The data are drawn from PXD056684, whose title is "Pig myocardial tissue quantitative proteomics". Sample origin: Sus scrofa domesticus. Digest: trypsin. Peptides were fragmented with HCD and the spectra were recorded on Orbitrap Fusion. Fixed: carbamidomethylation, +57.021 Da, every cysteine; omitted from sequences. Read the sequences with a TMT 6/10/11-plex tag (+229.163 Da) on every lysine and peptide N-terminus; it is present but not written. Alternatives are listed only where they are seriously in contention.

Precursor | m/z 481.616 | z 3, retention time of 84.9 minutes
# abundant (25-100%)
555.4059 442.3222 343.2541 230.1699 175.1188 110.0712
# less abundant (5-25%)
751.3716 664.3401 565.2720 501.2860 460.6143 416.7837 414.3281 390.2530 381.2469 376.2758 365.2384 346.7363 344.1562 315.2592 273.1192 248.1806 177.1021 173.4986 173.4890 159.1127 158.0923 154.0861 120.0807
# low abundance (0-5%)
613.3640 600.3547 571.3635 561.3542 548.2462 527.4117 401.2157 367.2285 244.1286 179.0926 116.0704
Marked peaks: 175.1188 [y1] | 565.2720 [y5] | 664.3401 [y6] | 751.3716 [y7] | 343.2541 [b1] | 442.3222 [b2] | 555.4059 [b3] | 346.7363 [b4++] | 390.2530 [b5++] | 158.0923 [y1-NH3] | 273.1192 [y2-NH3] | 344.1562 [y3-NH3] | 548.2462 [y5-NH3] | 381.2469 [b5-H2O++] | 315.2592 [a1] | 414.3281 [a2] | 527.4117 [a3] | 244.1286 [internal SVG] | 110.0712 [H immonium] | 120.0807 [F immonium] | 230.1699 [whole tag]
Potential peptides:
- LVLHSVGFADR (99%)
PTMs: only the fixed ones
Elemental formula: C63[13C]4H108N17[15N]O17
Explained intensity: 77%
Bond coverage: 7 of 10
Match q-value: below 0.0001
Precursor neutral mass: 1441.826 Da
Residues the ladder does not order: G7-D10